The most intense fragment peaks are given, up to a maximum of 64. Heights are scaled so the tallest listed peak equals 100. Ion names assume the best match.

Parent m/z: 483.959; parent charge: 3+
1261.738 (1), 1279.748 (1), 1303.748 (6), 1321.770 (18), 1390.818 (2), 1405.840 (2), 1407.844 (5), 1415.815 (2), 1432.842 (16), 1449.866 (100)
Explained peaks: 1303.748: b10 | 1449.866: prec
Best match: RLQARRQHTRK
ID confidence: 0.60
Measured neutral mass: 1448.855 Da

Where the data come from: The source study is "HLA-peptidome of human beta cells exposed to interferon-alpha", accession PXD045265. The sample was prepared from Homo sapiens. The sample: strain: ECN90 beta-cell line; material: pancreatic beta cells; treatment: interferon-alpha; fraction: odd HPLC fractions pool. Enzyme field: none; sample not digested. The measurements were made on Q Exactive HF.